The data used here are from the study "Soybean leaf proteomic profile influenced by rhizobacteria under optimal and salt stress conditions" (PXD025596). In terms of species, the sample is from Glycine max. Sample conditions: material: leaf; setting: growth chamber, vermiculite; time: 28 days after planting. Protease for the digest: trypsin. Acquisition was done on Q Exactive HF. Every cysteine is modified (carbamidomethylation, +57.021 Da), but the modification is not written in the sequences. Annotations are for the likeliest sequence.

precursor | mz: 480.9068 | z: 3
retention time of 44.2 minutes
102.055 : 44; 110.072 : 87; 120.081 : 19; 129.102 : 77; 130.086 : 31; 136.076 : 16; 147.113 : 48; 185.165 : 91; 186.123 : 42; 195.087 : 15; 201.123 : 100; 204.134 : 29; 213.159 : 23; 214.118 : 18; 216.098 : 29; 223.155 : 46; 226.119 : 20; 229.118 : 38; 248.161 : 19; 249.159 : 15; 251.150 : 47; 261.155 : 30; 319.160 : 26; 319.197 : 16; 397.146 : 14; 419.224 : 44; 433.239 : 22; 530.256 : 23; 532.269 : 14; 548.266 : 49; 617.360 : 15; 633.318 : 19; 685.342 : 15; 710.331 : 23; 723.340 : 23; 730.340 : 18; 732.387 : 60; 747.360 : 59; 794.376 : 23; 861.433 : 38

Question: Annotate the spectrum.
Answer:
- 147.113: y1
- 261.155: y2
- 419.224: y4
- 548.266: y5
- 214.118: b2
- 723.340: b7
- 794.376: b8
- 129.102: y1-H2O
- 130.086: y1-NH3
- 530.256: y5-H2O
- 186.123: a2
- 397.146: int. HGSD
- 102.055: imm(E)
- 110.072: imm(H)

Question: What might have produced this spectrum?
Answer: NVIHGSDAVESANK
P(correct): 99%

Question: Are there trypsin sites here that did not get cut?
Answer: None.

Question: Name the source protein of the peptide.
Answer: Nucleoside diphosphate kinase 1 (Q39839), residues 113 to 126; the same sequence is also encoded elsewhere (other genes: 1).